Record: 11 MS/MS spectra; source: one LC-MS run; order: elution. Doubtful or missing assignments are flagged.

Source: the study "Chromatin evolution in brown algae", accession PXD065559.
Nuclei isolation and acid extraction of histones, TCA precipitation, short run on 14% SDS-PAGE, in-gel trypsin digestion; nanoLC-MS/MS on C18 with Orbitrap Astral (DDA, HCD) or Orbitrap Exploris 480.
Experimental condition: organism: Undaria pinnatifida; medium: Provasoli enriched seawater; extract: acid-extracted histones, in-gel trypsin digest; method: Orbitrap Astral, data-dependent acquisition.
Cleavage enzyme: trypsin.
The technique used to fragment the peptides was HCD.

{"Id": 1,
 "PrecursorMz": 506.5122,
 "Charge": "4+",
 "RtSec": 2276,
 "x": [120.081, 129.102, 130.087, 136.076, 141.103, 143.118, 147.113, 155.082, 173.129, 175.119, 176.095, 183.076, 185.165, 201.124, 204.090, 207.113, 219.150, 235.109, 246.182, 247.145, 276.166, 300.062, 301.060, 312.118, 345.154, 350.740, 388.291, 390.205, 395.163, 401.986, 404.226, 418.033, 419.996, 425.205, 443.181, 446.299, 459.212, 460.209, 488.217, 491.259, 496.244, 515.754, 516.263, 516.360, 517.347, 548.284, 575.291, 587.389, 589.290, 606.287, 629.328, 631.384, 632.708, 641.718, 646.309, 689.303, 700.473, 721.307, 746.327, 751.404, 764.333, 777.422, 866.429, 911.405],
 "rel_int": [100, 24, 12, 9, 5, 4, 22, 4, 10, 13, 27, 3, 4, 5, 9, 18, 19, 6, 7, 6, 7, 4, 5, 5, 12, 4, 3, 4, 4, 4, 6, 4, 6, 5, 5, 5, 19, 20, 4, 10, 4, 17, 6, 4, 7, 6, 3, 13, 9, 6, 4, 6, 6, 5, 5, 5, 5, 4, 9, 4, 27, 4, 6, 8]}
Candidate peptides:
- KPGM(ox)TRDDLFNTNASIVK (fairly confident)
Molecular formula: C86H143N25O29S | Precursor error: -0.4 ppm | Bonds covered: 8 of 17
Peak assignments: 120.081 [imm F], 129.102 [y1-H2O], 130.087 [y1-NH3], 147.113 [y1], 246.182 [y2], 446.299 [y4], 459.212 [b8++], 515.754 [b9++], 589.290 [b10++], 631.384 [y6], 646.309 [b11++]

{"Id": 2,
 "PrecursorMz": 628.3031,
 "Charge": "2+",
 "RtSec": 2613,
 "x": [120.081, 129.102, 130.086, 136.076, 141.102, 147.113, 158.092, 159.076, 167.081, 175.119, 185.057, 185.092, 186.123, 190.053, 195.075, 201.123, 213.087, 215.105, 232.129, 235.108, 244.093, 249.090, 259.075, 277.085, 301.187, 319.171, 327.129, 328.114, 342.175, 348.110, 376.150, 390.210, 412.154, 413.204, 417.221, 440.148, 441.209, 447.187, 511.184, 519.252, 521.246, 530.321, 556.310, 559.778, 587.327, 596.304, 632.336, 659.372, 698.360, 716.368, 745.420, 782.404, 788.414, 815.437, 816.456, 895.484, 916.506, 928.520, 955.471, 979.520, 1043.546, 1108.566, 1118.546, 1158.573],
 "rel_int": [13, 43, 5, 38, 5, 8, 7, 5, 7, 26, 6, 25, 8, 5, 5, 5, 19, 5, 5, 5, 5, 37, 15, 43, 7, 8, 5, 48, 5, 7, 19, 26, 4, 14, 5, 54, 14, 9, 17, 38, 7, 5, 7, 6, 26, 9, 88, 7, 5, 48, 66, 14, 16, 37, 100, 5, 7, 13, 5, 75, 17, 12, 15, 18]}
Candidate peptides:
- M(ox)EYAIIEASGR (confident)
Molecular formula: C53H86N14O19S | Precursor error: +0.2 ppm | Bonds covered: 9 of 10
Peak assignments: 136.076 [imm Y], 158.092 [y1-NH3], 159.076 [int AS], 175.119 [y1], 213.087 [b2-CH4SO], 235.108 [int YA], 249.090 [a2], 259.075 [b2-H2O], 277.085 [b2], 319.171 [y3], 376.150 [b3-CH4SO], 390.210 [y4], 412.154 [a3], 440.148 [b3], 447.187 [b4-CH4SO], 511.184 [b4], 519.252 [y5], 596.304 [precursor-CH4SO++], 632.336 [y6], 745.420 [y7], 816.456 [y8], 979.520 [y9], 1108.566 [y10]

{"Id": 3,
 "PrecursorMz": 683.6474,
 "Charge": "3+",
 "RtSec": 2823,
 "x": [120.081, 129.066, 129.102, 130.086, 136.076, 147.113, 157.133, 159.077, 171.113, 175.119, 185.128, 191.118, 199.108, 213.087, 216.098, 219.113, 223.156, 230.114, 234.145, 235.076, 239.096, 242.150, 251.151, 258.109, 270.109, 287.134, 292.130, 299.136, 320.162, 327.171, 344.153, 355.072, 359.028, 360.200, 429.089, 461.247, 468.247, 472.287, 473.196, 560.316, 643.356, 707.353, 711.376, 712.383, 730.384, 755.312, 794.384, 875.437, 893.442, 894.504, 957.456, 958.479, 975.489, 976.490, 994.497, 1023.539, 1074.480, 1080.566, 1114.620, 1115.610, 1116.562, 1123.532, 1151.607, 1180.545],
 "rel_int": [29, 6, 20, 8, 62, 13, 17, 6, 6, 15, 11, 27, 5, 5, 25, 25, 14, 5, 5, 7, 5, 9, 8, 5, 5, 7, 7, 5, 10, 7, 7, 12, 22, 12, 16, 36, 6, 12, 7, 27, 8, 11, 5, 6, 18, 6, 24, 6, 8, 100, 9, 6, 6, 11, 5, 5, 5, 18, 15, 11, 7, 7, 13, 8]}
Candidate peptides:
- AFTPTQSEETYSM(ox)VTANR (confident)
Molecular formula: C86H133N23O33S | Precursor error: +2.3 ppm | Bonds covered: 9 of 17
Peak assignments: 120.081 [imm F], 136.076 [imm Y], 175.119 [y1], 191.118 [a2], 219.113 [b2], 287.134 [int TAN], 320.162 [b3], 360.200 [y3], 461.247 [y4], 560.316 [y5], 643.356 [y6-CH4SO], 707.353 [y6], 730.384 [y7-CH4SO], 794.384 [y7], 957.456 [y8], 994.497 [y9-CH4SO], 1074.480 [b10-H2O]

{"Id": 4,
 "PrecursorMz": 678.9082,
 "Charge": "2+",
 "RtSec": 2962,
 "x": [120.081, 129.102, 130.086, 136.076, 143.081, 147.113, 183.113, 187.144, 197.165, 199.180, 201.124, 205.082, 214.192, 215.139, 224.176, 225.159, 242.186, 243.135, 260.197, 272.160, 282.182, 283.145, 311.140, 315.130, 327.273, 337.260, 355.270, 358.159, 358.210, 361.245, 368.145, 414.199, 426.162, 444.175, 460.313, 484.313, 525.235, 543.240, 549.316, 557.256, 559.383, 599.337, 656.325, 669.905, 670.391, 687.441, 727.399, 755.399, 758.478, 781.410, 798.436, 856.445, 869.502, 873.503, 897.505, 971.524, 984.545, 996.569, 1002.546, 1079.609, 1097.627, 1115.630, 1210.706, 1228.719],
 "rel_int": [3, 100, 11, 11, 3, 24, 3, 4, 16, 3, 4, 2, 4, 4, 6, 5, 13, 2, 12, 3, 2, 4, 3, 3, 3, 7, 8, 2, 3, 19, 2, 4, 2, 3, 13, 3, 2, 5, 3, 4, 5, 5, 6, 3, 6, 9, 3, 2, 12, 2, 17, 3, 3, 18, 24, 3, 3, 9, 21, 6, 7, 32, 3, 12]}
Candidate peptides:
- KLVEEAGAVVTLK (tentative)
- KVLEEAGAVVTLK (doubtful)
Peak assignments for the first candidate: 129.102 [y1-H2O], 130.086 [y1-NH3], 147.113 [y1], 183.113 [int VT-H2O], 187.144 [int TL-CO], 201.124 [int VT], 214.192 [a2], 215.139 [int TL], 224.176 [b2-H2O], 225.159 [b2-NH3], 242.186 [b2], 260.197 [y2], 358.159 [int VEE], 361.245 [y3], 460.313 [y4], 549.316 [b11++], 559.383 [y5], 599.337 [b5], 669.905 [precursor-H2O++], 670.391 [precursor-NH3++], 687.441 [y7], 727.399 [b7], 758.478 [y8], 781.410 [b8-NH3], 798.436 [b8], 869.502 [y9-H2O], 897.505 [b9], 996.569 [b10], 1079.609 [b11-H2O], 1097.627 [b11], 1115.630 [y11], 1210.706 [b12], 1228.719 [y12]

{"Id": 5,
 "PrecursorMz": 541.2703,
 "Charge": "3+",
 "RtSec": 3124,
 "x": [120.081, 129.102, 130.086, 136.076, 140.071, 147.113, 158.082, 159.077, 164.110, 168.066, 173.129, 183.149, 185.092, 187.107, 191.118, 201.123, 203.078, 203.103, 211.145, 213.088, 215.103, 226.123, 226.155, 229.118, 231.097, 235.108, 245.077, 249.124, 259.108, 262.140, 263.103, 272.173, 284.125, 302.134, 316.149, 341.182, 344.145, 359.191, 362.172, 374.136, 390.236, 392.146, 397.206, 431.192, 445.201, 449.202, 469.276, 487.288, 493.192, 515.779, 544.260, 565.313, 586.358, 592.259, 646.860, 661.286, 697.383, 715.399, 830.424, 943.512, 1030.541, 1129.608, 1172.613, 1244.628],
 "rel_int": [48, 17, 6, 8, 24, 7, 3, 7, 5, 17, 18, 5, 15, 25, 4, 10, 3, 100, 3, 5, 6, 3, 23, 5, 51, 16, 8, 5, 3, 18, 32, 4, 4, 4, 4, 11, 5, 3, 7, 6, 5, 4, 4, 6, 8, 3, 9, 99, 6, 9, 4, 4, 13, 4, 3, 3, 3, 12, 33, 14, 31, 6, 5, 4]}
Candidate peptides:
- TEFDVSLDEVPKDK (confident)
Molecular formula: C71H112N16O27 | Precursor error: +0.5 ppm | Bonds covered: 12 of 13
Peak assignments: 120.081 [imm F], 129.102 [y1-H2O], 130.086 [y1-NH3], 147.113 [y1], 173.129 [int SL-CO], 187.107 [y3-NH3++], 201.123 [int SL], 203.103 [a2], 213.088 [b2-H2O], 215.103 [int DV], 226.155 [int PK], 229.118 [int LD], 231.097 [b2], 235.108 [int FD-CO], 245.077 [int DE], 262.140 [y2], 263.103 [int FD], 284.125 [int DVS-H2O], 302.134 [int DVS], 316.149 [int SLD], 341.182 [int PKD], 344.145 [int DEV], 362.172 [int FDV], 374.136 [int EFD-H2O], 390.236 [y3], 392.146 [int EFD], 449.202 [int FDVS], 469.276 [y4-H2O], 487.288 [y4], 493.192 [b4], 515.779 [y9++], 565.313 [y10++], 586.358 [y5], 592.259 [b5], 661.286 [b6-H2O], 697.383 [y6-H2O], 715.399 [y6], 830.424 [y7], 943.512 [y8], 1030.541 [y9], 1129.608 [y10], 1244.628 [y11]

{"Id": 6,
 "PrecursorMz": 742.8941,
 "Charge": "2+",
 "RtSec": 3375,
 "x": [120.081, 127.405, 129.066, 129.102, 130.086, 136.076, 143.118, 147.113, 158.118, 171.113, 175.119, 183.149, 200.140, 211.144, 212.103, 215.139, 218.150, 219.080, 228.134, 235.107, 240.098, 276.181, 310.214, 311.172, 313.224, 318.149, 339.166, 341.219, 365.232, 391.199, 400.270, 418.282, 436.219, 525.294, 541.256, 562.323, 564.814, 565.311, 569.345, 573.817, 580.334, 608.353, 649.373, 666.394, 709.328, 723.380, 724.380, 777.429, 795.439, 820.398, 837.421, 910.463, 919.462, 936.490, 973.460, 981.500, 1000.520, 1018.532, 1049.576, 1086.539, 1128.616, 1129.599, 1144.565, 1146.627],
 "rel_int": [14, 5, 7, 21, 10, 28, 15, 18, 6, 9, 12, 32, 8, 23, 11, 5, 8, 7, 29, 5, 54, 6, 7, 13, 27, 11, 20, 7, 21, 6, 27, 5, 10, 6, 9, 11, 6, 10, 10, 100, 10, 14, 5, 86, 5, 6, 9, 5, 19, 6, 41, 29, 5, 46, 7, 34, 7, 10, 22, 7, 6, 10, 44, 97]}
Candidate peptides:
- (pyro)-QQVPLVNDRFSAK (confident)
Molecular formula: C66H105N19O20 | Precursor error: -3.1 ppm | Bonds covered: 9 of 12
Peak assignments: 120.081 [imm F], 129.102 [y1-H2O], 130.086 [y1-NH3], 147.113 [y1], 183.149 [int PL-CO], 200.140 [y2-H2O], 211.144 [int PL], 212.103 [a2], 218.150 [y2], 228.134 [int QV], 235.107 [int FS], 240.098 [b2], 310.214 [int VPL], 311.172 [a3], 339.166 [b3], 436.219 [b4], 525.294 [y9++], 564.814 [y10-H2O++], 573.817 [y10++], 608.353 [y5], 723.380 [y6], 820.398 [y7-NH3], 837.421 [y7], 919.462 [y8-NH3], 936.490 [y8], 1049.576 [y9], 1128.616 [y10-H2O], 1129.599 [y10-NH3], 1146.627 [y10]

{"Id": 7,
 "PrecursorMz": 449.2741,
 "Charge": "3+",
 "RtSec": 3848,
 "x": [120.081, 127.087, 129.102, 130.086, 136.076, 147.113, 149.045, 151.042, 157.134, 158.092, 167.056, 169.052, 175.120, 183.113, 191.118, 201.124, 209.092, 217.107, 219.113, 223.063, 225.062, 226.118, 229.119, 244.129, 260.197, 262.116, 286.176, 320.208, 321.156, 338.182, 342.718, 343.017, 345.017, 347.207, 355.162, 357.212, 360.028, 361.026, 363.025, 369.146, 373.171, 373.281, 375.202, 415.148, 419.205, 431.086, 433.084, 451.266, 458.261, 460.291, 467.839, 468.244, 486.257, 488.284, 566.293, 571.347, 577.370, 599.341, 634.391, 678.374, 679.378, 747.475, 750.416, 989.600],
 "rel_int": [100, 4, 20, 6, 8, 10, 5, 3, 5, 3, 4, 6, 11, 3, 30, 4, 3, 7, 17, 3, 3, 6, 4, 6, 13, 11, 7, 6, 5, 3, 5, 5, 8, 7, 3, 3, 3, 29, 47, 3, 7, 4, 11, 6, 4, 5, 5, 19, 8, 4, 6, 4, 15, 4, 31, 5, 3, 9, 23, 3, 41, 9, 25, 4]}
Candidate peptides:
- IDKEILGGFIIK (confident)
Molecular formula: C64H108N14O17 | Precursor error: -0.9 ppm | Bonds covered: 9 of 11
Peak assignments: 120.081 [imm F], 129.102 [y1-H2O], 130.086 [y1-NH3], 147.113 [y1], 201.124 [a2], 229.119 [b2], 260.197 [y2], 355.162 [int DKE-H2O], 357.212 [b3], 373.171 [int DKE], 373.281 [y3], 375.202 [int LGGF], 458.261 [a4], 468.244 [b4-H2O], 486.257 [b4], 571.347 [a5], 577.370 [y5], 599.341 [b5], 634.391 [y6], 747.475 [y7], 989.600 [y9]

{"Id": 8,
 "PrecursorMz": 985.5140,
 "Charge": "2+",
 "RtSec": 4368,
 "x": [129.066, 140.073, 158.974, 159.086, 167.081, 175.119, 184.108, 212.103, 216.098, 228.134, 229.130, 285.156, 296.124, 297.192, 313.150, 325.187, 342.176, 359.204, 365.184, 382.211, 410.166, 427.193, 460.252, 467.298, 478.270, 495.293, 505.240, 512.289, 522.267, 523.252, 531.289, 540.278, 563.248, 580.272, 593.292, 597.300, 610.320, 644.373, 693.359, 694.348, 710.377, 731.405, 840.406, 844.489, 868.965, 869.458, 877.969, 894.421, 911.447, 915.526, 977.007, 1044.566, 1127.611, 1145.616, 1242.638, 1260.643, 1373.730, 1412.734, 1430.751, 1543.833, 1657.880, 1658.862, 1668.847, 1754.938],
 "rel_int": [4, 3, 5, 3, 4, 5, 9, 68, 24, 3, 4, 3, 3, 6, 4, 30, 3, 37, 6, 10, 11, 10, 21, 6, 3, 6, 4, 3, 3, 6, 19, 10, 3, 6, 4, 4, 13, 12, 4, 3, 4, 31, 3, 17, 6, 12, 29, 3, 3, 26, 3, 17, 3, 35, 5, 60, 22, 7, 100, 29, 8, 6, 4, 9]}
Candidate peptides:
- TNPNLGLDTEALSLATPSR (confident)
Molecular formula: C83H140N24O31 | Precursor error: +0.9 ppm | Bonds covered: 16 of 18
Peak assignments: 175.119 [y1], 184.108 [int NP-CO], 212.103 [int NP], 216.098 [b2], 228.134 [int NL], 285.156 [a3], 296.124 [b3-NH3], 313.150 [b3], 325.187 [int PNL], 342.176 [y3-NH3], 359.204 [y3], 382.211 [int PNLG], 410.166 [b4-NH3], 427.193 [b4], 460.252 [y4], 495.293 [int PNLGL], 522.267 [b5-H2O], 523.252 [b5-NH3], 531.289 [y5], 540.278 [b5], 580.272 [b6-NH3], 597.300 [b6], 610.320 [int PNLGLD], 644.373 [y6], 693.359 [b7-NH3], 710.377 [b7], 731.405 [y7], 844.489 [y8], 868.965 [y17-H2O++], 869.458 [y17-NH3++], 877.969 [y17++], 915.526 [y9], 977.007 [precursor-NH3++], 1044.566 [y10], 1127.611 [y11-H2O], 1145.616 [y11], 1242.638 [y12-H2O], 1260.643 [y12], 1373.730 [y13], 1412.734 [y14-H2O], 1430.751 [y14], 1543.833 [y15], 1657.880 [y16], 1754.938 [y17]

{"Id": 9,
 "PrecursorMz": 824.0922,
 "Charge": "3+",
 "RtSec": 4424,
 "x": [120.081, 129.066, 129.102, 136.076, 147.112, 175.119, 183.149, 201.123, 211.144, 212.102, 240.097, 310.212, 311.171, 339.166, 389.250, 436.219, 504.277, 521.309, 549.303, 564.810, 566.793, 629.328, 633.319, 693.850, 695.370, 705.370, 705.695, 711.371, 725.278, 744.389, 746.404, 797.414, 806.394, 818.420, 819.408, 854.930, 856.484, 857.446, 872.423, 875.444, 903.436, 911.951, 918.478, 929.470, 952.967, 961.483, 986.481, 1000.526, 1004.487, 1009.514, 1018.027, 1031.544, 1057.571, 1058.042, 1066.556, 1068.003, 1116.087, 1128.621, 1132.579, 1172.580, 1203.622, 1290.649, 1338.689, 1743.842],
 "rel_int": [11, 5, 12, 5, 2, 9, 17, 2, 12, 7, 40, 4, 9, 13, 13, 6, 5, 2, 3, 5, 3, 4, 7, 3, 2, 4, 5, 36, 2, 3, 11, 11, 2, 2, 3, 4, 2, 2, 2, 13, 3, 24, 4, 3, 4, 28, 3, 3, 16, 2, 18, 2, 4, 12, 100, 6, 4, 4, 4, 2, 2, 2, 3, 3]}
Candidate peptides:
- (pyro)-QQVPLVNDRFSAKEELEDLTR (confident)
Molecular formula: C107H172N30O37 | Precursor error: +1.9 ppm | Bonds covered: 17 of 20
Peak assignments: 120.081 [imm F], 175.119 [y1], 183.149 [int PL-CO], 211.144 [int PL], 212.102 [a2], 240.097 [b2], 310.212 [int VPL], 311.171 [a3], 339.166 [b3], 389.250 [y3], 436.219 [b4], 504.277 [y4], 521.309 [a5], 549.303 [b5], 566.793 [y9++], 633.319 [y5], 711.371 [y18+++], 744.389 [y19+++], 746.404 [y6], 797.414 [y13++], 818.420 [precursor-NH3+++], 854.930 [y14++], 875.444 [y7], 903.436 [y15-NH3++], 911.951 [y15++], 952.967 [y16-NH3++], 961.483 [y16++], 986.481 [y8-H2O], 1004.487 [y8], 1009.514 [y17-NH3++], 1018.027 [y17++], 1058.042 [y18-NH3++], 1066.556 [y18++], 1116.087 [y19++], 1132.579 [y9], 1203.622 [y10], 1290.649 [y11], 1338.689 [b12]

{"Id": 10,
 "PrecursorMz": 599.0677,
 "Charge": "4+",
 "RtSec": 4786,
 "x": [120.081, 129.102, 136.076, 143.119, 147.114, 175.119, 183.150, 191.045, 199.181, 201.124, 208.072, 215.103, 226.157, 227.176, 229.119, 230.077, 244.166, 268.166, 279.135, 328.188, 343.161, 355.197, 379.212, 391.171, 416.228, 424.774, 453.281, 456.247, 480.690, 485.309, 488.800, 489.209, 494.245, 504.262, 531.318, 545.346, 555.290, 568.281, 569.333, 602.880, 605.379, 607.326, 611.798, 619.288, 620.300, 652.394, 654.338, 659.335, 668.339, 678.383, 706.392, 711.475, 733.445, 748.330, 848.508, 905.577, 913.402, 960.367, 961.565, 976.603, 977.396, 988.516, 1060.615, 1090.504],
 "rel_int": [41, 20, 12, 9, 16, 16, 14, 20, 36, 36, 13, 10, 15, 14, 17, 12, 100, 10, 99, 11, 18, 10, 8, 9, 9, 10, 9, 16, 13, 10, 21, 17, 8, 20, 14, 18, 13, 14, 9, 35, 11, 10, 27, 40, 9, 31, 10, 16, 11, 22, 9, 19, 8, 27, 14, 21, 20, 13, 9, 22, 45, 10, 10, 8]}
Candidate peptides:
- M(ox)RSLDENDLVDIAGHILLQPK (confident)
Molecular formula: C103H173N29O34S | Precursor error: -0.1 ppm | Bonds covered: 14 of 20
Peak assignments: 129.102 [y1-H2O], 147.114 [y1], 226.157 [y2-H2O], 244.166 [y2], 328.188 [int DLV], 343.161 [int NDL], 355.197 [y3-NH3], 379.212 [int IAGH], 391.171 [b3], 424.774 [y7++], 453.281 [y8++], 480.690 [b8-NH3++], 485.309 [y4], 488.800 [y9++], 489.209 [b8++], 504.262 [b4], 545.346 [y10++], 555.290 [b5-CH4SO], 619.288 [b5], 652.394 [y12++], 711.475 [y6], 748.330 [b6], 913.402 [b8-CH4SO], 960.367 [b8-NH3], 976.603 [y9], 977.396 [b8], 1090.504 [b9]

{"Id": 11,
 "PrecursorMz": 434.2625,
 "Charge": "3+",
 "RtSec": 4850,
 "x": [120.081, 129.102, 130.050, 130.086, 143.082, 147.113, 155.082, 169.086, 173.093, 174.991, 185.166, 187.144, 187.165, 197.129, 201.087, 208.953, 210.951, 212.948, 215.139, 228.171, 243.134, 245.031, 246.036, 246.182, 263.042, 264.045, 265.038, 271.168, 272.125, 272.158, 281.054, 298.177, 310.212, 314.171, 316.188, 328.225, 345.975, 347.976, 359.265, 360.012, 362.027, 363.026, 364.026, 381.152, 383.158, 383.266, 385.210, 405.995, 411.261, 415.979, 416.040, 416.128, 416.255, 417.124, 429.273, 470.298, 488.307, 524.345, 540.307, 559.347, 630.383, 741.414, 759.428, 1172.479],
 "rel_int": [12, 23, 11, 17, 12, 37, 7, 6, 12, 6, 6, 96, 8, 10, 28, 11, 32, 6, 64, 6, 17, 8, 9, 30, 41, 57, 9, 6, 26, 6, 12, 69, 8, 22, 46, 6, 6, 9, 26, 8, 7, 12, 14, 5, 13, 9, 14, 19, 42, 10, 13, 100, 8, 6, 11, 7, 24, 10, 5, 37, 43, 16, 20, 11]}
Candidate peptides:
- TLTLLEAAELVK (confident)
Molecular formula: C59H105N13O19 | Precursor error: +0.5 ppm | Bonds covered: 10 of 11
Peak assignments: 129.102 [y1-H2O], 130.086 [y1-NH3], 143.082 [int AA], 147.113 [y1], 173.093 [int EA-CO], 187.144 [a2], 197.129 [b2-H2O], 201.087 [int EA], 215.139 [b2], 228.171 [y2-H2O], 243.134 [int LE], 246.182 [y2], 271.168 [y5-H2O++], 272.125 [int EAA], 298.177 [b3-H2O], 310.212 [int LTL-H2O], 314.171 [int LEA], 316.188 [b3], 328.225 [int LTL], 359.265 [y3], 385.210 [int LEAA], 411.261 [b4-H2O], 429.273 [b4], 470.298 [y4-H2O], 488.307 [y4], 524.345 [b5-H2O], 559.347 [y5], 630.383 [y6], 741.414 [y7-H2O], 759.428 [y7]